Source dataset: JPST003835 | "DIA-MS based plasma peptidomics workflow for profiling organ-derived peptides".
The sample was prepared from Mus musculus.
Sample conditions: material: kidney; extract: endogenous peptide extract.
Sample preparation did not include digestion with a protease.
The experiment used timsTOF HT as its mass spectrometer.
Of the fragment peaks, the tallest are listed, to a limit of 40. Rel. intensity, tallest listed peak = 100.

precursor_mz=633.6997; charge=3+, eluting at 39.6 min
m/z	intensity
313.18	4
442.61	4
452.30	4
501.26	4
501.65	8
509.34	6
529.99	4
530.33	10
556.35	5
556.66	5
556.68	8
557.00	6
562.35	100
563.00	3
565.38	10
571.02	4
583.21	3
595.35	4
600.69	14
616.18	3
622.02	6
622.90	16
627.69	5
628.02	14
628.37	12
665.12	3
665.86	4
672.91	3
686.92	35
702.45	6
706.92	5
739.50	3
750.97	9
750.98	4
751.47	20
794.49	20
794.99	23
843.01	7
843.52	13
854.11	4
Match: (ac)-GDPSKQDILAIFKRLR 90%
Elemental formula: C85H143N25O24
Theoretical neutral mass: 1898.0738 Da
Error: +1.8 ppm
Matched intensity: 66%
Bonds covered: 8 of 15
Protein: ADP-ribosylation factor GTPase-activating protein 3 (Arfgap3, Q9D8S3)
Taxon: Mus musculus
Measured neutral mass: 1898.077 Da
Residues the ladder does not order: A10-R16
What each peak is: 313.18 = PSK internal | 452.30 = y(7)++ | 529.99 = y(13)+++ | 562.35 = y(14)+++ | 565.38 = y(9)++ | 600.69 = y(15)+++ | 622.90 = y(10)++ | 627.69 = parent-H2O+++ | 628.02 = parent-NH3+++ | 686.92 = y(11)++ | 702.45 = y(5)-NH3 | 750.98 = y(12)++ | 794.49 = y(13)++ | 794.99 = y(13)++ isotope | 843.01 = y(14)++ | 843.52 = y(14)++ isotope